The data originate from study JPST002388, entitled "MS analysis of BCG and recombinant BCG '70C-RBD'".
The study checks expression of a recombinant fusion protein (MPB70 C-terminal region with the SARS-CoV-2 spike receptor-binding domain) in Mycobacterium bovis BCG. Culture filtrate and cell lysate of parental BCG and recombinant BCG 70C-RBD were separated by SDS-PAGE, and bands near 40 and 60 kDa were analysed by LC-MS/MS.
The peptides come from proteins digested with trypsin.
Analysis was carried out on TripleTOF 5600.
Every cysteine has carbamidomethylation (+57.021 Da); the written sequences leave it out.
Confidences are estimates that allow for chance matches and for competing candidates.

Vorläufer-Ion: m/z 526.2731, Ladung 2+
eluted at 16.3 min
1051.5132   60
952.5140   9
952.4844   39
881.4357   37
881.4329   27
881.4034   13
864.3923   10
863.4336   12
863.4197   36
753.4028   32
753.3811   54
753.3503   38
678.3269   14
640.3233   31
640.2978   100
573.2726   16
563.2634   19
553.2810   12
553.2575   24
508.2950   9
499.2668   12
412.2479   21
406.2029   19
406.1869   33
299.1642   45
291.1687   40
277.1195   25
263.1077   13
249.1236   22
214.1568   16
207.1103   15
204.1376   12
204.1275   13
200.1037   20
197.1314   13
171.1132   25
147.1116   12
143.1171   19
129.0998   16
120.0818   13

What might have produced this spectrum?
VAQISFDSGK
Match probability: 99%

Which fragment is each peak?
120.0818  immonium F
143.1171  a2+
147.1116  y1+
171.1132  b2+
200.1037  int(AQ)
204.1376  y2+
291.1687  y3+
406.1869  y4+
412.2479  b4+
553.2575  y5+
640.2978  y6+
753.3811  y7+
863.4197  y8-H2O+
881.4357  y8+
952.4844  y9+

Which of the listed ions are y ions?
y1, y2, y3, y4, y5, y6, y7, y8 and y9.